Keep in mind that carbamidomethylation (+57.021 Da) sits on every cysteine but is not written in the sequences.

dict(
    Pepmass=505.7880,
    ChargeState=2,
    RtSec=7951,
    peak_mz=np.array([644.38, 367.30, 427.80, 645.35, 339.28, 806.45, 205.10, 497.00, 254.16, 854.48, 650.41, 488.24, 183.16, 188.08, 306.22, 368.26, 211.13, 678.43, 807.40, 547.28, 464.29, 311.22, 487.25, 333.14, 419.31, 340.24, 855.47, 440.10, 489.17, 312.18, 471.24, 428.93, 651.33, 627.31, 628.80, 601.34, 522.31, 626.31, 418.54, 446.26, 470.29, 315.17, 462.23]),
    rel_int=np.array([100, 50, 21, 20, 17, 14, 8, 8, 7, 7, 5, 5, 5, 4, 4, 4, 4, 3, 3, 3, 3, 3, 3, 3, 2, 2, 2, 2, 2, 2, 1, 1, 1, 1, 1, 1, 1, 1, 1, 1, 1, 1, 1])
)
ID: GVPLPTLQW
How sure: 0.99
Formula: C49H75N11O12 | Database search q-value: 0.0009 | From protein: Protein sidekick-1 (SDK1, Q7Z5N4) | Residues: 412-420 | Protein's organism: Homo sapiens | Observed mass: 1009.561 Da | Stretches of unproven order: G1-V2, T6-L7
Explained peaks:
| m/z | ion |
|---|---|
| 188.08 | y1-NH3 |
| 205.10 | y1 |
| 254.16 | b3 |
| 333.14 | y2 |
| 339.28 | a4 |
| 367.30 | b4 |
| 368.26 | b4 iso1 |
| 464.29 | b5 |
| 497.00 | prec-H2O++ |
| 644.38 | y5 |
| 645.35 | y5 iso1 |
| 650.41 | a7 |
| 678.43 | b7 |
| 806.45 | b8 |
| 807.40 | b8 iso1 |
| 854.48 | y7 |
| 855.47 | y7 iso1 |

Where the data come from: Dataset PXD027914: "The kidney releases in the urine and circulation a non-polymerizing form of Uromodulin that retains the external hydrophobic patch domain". Organism: Homo sapiens. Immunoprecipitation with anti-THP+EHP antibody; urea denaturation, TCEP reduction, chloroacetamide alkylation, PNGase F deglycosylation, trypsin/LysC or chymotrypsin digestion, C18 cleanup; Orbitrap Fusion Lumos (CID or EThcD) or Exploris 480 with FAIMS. Conditions of this sample: method: Orbitrap Fusion Lumos, chymotrypsin digest, CID. Enzyme used for proteolysis: chymotrypsin. Peptides were fragmented with CID. Fragment tolerance: 0.5 m/z.